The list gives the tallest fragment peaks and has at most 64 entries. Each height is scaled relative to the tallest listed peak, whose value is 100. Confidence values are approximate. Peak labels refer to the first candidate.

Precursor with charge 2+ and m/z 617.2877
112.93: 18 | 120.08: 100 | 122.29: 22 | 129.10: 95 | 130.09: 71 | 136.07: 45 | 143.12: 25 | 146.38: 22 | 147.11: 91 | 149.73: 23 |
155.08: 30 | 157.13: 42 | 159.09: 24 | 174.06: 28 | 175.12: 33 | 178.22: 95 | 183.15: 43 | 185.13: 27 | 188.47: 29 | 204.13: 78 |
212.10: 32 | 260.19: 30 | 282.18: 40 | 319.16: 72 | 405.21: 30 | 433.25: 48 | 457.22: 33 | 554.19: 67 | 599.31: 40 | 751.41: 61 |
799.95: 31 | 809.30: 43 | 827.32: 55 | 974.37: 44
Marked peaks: 120.08 F immonium, 129.10 y_1-H2O, 147.11 y_1, 130.09 y_1-NH3, 554.19 b_5, 751.41 y_6, 827.32 b_7, 974.37 b_8, 809.30 b_7-H2O, 260.19 y_2, 174.06 b_1, 159.09 W immonium
Call: (ac)-MGDHAWSFLK [very strong, 99%]
Molecular formula: C57H80N14O15S
Calculated monoisotopic mass: 1232.5648 Da
Precursor mass error: -3.2 ppm
Share of listed intensity explained: 45%
Cleavages seen: 6 of 9
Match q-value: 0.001
Measured neutral mass: 1232.561 Da
Order not shown by the fragments: G2-H4, W6-S7

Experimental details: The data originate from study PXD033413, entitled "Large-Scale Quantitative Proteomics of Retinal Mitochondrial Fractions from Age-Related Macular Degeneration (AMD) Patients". Source organism: Homo sapiens. Sample details: material: retinal pigment epithelium, organelle-enriched fraction; clinical group: early AMD (Minnesota Grading System stage 2). Protease used: trypsin. Which instrument? Orbitrap Fusion Lumos.